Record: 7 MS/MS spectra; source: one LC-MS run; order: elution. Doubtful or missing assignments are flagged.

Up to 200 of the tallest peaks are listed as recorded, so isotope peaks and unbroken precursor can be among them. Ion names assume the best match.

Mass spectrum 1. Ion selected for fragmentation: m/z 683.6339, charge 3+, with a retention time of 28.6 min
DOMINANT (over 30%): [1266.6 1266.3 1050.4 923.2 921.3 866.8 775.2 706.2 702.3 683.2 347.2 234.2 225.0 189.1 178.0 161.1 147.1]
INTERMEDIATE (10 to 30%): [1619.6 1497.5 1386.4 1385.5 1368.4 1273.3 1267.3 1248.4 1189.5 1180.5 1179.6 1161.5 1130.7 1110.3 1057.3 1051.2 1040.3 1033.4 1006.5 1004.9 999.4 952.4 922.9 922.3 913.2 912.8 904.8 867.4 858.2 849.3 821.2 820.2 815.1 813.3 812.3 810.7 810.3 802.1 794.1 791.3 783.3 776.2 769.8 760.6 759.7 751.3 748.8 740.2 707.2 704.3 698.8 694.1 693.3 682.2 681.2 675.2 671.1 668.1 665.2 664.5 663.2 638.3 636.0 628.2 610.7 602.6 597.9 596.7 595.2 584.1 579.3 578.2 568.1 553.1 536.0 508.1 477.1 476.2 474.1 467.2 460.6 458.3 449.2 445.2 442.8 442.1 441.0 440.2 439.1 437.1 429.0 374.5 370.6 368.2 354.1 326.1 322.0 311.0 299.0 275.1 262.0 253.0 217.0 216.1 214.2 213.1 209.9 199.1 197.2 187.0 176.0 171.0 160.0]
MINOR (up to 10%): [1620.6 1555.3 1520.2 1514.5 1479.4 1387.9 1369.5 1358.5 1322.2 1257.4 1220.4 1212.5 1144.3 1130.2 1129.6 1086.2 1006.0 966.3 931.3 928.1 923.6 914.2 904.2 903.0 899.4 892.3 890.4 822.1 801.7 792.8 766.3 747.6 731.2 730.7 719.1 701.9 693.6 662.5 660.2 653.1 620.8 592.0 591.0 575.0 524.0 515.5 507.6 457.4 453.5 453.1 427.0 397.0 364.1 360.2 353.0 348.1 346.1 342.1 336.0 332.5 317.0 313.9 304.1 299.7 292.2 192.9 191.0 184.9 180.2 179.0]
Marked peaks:
- y1, 147.1
- y2, 234.2
- y3, 347.2
- y4, 476.2
- y6, 706.2
- y8, 921.3
- y9, 1050.4
- y10, 1179.6
- y11, 1266.6
- y12 2+, 702.3
- y13 2+, 759.7
- y14, 1619.6
- y14 2+, 810.3
- y15 2+, 866.8
- b2, 189.1
- b3, 317.0
- b7, 783.3
- b9, 999.4
- y4-H2O, 458.3
- b2-H2O, 171.0
- b6-H2O, 628.2
- b7-NH3, 766.3
- a2, 161.1
- y4 13C, 477.1
- y6 13C, 707.2
- y8 13C, 922.3
- y9 13C, 1051.2
- y10 13C, 1180.5
- y14 13C, 1620.6
Ranking: {"TSQLTDHSEETNS(fo)DELSK": "high, 85%", "anything else": "very low, 15%"}
Chemical formula: C81H129N23O39
Precursor mass error: -0.9 ppm
Order not shown by the fragments: T1-S2, T11-N12, S13-D14

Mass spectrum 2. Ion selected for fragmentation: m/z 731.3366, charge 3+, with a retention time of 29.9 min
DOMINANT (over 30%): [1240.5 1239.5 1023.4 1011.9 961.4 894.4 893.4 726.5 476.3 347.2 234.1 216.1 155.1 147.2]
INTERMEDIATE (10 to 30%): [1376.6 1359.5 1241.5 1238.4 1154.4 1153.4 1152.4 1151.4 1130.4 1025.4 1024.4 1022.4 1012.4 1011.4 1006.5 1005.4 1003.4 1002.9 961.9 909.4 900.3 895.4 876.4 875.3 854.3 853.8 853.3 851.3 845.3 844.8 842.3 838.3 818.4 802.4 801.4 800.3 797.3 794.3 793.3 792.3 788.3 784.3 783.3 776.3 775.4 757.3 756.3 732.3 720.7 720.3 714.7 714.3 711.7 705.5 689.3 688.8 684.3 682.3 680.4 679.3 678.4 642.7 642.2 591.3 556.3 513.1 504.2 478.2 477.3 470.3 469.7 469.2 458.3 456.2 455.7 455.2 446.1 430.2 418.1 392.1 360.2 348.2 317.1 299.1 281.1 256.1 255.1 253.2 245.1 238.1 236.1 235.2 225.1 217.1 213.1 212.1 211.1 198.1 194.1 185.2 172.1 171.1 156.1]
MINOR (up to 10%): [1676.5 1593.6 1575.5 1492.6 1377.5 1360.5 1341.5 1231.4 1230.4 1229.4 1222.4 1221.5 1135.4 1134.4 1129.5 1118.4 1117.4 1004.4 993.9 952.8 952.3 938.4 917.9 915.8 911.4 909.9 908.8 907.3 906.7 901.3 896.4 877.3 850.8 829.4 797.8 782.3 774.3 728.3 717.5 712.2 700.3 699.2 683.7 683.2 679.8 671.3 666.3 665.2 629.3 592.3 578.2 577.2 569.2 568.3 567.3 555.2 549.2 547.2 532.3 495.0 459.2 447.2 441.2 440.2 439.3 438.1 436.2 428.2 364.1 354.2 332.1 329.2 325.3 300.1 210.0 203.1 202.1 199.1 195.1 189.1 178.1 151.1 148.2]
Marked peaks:
- y1, 147.2
- y2, 234.1
- y3, 347.2
- y4, 476.3
- y5, 591.3
- y6, 678.4
- y7, 792.3
- y8, 893.4
- y9, 1022.4
- y10, 1151.4
- y11, 1238.4
- b1, 172.1
- b3, 360.2
- b14 2+, 801.4
- b18 2+, 1023.4
- y2-H2O, 216.1
- y3-H2O, 329.2
- y4-H2O, 458.3
- y7-H2O, 774.3
- y7-NH3, 775.4
- y10-NH3, 1134.4
- b2-H2O, 255.1
- b2-NH3, 256.1
- b4-H2O, 470.3
- b7-NH3, 800.3
Ranking: {"(carb)-KTSQLTDHSEETNSDELSK": "high, 90%"}
Chemical formula: C87H142N26O40
Precursor mass error: +0.1 ppm
Order not shown by the fragments: T2-S3, Q4-H8

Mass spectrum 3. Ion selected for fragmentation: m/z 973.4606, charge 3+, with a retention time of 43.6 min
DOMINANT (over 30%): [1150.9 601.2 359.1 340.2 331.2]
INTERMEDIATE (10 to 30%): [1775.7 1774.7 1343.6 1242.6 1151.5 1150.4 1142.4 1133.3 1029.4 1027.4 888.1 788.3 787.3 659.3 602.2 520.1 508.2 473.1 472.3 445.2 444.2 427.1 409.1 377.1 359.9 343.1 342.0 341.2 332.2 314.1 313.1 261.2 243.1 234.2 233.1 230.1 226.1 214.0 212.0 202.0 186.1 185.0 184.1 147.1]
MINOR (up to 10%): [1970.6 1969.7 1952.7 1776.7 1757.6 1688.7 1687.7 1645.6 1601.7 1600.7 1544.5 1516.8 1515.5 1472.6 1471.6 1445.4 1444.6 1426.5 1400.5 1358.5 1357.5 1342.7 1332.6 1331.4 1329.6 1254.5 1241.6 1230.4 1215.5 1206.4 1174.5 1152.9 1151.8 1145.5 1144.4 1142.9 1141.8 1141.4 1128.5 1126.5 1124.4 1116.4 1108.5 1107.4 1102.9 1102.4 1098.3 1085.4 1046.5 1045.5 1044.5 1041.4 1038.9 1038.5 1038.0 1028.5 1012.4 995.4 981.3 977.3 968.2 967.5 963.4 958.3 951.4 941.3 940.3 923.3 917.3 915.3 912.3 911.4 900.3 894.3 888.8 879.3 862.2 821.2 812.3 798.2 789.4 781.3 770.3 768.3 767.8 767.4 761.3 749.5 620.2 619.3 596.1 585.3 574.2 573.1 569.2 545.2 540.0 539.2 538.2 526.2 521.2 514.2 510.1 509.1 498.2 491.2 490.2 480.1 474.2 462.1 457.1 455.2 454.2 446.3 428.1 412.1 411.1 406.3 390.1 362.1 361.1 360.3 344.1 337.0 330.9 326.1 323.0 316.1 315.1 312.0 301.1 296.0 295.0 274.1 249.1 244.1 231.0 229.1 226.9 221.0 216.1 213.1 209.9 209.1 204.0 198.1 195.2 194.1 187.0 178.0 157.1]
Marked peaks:
- y1, 147.1
- y2, 234.2
- y3, 331.2
- y4, 444.2
- y5, 545.2
- y6, 659.3
- y7, 787.3
- y9, 1029.4
- y11, 1241.6
- y12, 1342.7
- y13, 1471.6
- y14, 1600.7
- y15, 1687.7
- y16, 1774.7
- y19 2+, 1038.5
- y21 2+, 1150.9
- y21 3+, 767.4
- b2, 230.1
- b3, 377.1
- b4, 490.2
- b5, 619.3
- b9, 1045.5
- b10, 1144.4
- y2-H2O, 216.1
- y3-H2O, 313.1
- y4-NH3, 427.1
- y7-NH3, 770.3
- b2-H2O, 212.0
- b3-H2O, 359.1
- b4-H2O, 472.3
- b5-H2O, 601.2
- b9-H2O, 1027.4
- b16-NH3, 1775.7
- a2, 202.0
- y16-NH3 2+ or y16-H2O 2+, 879.3
- y16 2+ or b16-H2O 2+, 888.1
- b3-H2O 13C, 359.9
- y4-NH3 13C, 428.1
- y13 13C, 1472.6
- y14 13C, 1601.7
- y15 13C, 1688.7
- b16-NH3 13C, 1776.7
Ranking: {"QTFLEPQNSVSSEETDD(-h2o)NKQNTLPSK": "low, 55%", "QTFLEPQNSVSSEETD(-h2o)DNKQNTLPSK": "very low, 30%", "anything else": "very low, 15%"}
These differ only in where the modification sits.

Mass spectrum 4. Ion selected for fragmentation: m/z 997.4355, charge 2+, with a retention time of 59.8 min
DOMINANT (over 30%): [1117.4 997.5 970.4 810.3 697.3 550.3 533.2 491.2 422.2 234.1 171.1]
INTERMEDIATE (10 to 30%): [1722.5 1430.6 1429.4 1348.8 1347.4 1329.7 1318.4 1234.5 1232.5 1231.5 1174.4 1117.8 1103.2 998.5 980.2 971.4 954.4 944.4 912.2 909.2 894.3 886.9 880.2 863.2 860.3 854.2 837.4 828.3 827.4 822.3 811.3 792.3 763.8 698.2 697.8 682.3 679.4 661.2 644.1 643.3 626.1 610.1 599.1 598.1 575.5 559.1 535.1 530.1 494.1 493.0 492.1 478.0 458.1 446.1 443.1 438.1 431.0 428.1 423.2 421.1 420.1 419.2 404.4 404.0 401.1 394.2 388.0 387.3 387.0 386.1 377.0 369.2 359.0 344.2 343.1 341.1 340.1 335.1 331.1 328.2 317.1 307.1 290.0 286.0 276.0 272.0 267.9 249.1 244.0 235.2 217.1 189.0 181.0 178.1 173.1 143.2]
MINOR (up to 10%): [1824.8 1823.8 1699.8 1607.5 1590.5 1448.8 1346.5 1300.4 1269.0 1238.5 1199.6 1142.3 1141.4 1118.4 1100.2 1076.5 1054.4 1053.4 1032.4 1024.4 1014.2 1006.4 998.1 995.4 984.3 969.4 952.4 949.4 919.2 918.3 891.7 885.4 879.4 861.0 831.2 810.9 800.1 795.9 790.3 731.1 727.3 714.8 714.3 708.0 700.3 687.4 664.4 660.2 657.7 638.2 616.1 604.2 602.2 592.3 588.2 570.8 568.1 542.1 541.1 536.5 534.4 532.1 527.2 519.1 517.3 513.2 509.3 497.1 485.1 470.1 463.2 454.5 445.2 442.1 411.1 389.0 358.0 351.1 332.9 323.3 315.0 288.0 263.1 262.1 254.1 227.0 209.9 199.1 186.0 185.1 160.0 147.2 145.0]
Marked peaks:
- y2, 234.1
- y3, 335.1
- y4, 422.2
- y5, 550.3
- y6, 697.3
- y7, 810.3
- y8, 970.4
- y9, 1117.4
- y10, 1231.5
- y13, 1607.5
- y15, 1823.8
- b2, 171.1
- b3, 272.0
- b4, 387.3
- b9, 1024.4
- y2-NH3, 217.1
- y3-H2O, 317.1
- y5-NH3, 533.2
- y8-H2O, 952.4
- y12-NH3, 1430.6
- b3-H2O, 254.1
- b4-H2O, 369.2
- b8-NH3, 860.3
- b9-H2O, 1006.4
- a3, 244.0
- y4 13C, 423.2
- y5-NH3 13C, 534.4
- y8 13C, 971.4
- y15 13C, 1824.8
Ranking: {"AVTDC(cam)T(fo)SNFC(cam)LFQSTSK": "low, 55%", "AVTDC(cam)TS(fo)NFC(cam)LFQSTSK": "very low, 35%"}
These differ only in where the modification sits.

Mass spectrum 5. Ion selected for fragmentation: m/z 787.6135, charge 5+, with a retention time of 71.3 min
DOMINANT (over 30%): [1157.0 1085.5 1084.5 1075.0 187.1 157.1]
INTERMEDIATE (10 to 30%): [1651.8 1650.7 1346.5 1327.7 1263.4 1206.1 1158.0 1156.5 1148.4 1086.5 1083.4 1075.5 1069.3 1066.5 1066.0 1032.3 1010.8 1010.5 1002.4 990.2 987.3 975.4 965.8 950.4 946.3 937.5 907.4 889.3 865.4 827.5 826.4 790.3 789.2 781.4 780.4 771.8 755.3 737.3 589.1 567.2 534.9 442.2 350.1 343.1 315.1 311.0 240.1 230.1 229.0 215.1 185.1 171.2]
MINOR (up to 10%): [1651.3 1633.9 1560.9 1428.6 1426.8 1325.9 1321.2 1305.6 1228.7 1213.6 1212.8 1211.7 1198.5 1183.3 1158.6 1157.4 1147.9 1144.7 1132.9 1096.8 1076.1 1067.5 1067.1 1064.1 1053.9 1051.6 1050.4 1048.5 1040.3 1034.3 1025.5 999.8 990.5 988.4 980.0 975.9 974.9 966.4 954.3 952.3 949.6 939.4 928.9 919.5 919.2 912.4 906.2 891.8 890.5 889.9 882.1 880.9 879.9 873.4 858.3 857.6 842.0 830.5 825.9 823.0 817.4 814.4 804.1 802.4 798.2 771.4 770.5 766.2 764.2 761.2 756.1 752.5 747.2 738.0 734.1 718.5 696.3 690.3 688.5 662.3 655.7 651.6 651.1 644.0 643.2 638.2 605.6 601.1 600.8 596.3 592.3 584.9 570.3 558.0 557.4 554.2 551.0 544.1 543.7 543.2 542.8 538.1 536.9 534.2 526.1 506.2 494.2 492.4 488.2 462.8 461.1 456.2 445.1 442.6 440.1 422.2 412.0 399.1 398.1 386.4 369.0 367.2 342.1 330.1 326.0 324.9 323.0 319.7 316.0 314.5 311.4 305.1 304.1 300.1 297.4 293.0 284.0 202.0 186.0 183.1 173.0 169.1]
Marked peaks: no ion series assigned
Ranking: unassigned

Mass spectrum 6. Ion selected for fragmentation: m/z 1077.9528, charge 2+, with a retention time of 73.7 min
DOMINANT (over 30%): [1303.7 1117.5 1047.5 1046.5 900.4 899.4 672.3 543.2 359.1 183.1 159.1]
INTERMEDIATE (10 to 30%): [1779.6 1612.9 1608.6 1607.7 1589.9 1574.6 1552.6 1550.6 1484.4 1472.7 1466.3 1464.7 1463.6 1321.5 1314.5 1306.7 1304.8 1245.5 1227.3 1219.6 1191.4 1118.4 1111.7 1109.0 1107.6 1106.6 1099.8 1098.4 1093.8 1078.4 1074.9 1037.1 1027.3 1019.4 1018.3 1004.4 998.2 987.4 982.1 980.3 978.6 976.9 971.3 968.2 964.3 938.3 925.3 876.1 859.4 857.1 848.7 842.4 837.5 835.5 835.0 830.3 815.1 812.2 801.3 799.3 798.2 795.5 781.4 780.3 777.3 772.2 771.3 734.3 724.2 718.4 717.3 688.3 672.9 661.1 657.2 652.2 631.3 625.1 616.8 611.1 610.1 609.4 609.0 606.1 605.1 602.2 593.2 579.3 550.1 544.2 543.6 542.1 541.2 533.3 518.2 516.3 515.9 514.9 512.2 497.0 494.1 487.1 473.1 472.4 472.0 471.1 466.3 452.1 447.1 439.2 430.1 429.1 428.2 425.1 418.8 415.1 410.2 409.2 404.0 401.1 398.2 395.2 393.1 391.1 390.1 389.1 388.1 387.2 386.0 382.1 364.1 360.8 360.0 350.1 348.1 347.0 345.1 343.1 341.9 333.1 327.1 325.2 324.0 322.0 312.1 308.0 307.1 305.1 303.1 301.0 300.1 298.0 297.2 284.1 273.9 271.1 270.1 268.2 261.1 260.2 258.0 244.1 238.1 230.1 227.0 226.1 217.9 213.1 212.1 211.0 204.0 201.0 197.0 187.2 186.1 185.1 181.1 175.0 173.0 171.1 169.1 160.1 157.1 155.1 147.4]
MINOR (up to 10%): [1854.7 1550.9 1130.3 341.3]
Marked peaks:
- y1, 175.0
- y3, 359.1
- y5, 543.2
- y6, 672.3
- y7, 771.3
- y8, 842.4
- y9, 899.4
- y10, 1046.5
- y11, 1117.5
- y12, 1303.7
- y13, 1463.6
- y14, 1550.6
- y15, 1607.7
- y17, 1854.7
- b2, 244.1
- b3, 301.0
- b4, 388.1
- b6, 605.1
- y1-H2O, 157.1
- b2-H2O, 226.1
- b17-NH3, 1779.6
- imm. W, 159.1
- y3 13C, 360.0
- y7 13C, 772.2
- y9 13C, 900.4
- y10 13C, 1047.5
- y11 13C, 1118.4
- y12 13C, 1304.8
- y13 13C, 1464.7
- y15 13C, 1608.6
Ranking: {"DQGSC(cam)GSC(cam)WAFGAVEAISD(-h2o)R": "moderate, 70%", "DQGSC(cam)GSC(cam)WAFGAVEAIS(-h2o)DR": "very low, 20%"}
These differ only in where the modification sits.

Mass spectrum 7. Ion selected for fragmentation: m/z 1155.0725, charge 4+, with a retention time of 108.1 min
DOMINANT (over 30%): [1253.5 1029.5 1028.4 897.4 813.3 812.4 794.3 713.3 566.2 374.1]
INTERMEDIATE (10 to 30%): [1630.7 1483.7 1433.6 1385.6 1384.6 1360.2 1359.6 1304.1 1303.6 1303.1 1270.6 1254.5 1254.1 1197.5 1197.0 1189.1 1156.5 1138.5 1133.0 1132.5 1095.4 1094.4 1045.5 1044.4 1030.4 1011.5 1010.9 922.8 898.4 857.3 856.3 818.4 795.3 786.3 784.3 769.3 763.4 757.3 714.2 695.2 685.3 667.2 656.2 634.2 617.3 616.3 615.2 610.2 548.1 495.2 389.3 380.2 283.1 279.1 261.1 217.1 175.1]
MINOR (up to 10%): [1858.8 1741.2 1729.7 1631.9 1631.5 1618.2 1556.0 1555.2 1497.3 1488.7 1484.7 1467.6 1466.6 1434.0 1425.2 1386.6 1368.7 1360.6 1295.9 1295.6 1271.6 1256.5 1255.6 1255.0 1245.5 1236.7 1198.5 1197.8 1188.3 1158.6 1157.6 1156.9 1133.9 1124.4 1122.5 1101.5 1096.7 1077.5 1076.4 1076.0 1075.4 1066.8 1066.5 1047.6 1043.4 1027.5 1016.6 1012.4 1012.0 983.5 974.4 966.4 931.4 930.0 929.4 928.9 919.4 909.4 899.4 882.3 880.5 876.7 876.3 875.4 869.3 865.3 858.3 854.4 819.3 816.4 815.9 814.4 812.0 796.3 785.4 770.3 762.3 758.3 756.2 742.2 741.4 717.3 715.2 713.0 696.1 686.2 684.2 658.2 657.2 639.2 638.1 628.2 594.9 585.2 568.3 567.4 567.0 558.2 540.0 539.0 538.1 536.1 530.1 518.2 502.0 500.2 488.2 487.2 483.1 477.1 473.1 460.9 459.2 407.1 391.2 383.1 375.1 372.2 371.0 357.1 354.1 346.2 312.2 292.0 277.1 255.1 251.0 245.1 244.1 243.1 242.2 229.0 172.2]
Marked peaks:
- y1, 175.1
- y2, 312.2
- y3, 383.1
- y4, 530.1
- y5, 658.2
- y6, 818.4
- y7, 931.4
- y8, 1028.4
- y11, 1385.6
- y15, 1858.8
- y20 2+, 1254.1
- y21 2+, 1303.6
- y22 2+, 1360.2
- y23 2+, 1433.6
- b3, 357.1
- b10-H2O, 1101.5
- y8-NH3 or y16 2+, 1011.5
- y19 2+ or b30 3+, 1197.5
- y8 13C, 1029.5
- y11 13C, 1386.6
Ranking: {"VRTDAFM(ox)PGQSFELRFLVLENEYQVFVNS(fo)KPIC(cam)QFAHR": "low, 55%", "VRTDAFMP(ox)GQSFELRFLVLENEYQVFVNS(fo)KPIC(cam)QFAHR": "very low, 25%", "VRTDAFM(ox)PGQSFELRFLVLENEYQVFVNSK(fo)PIC(cam)QFAHR": "very low, 10%"}
These differ only in where the modification sits.

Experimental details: Proteolysis was carried out with trypsin. Frag. method: HCD. The fragment scans are low resolution (about ±0.5 m/z).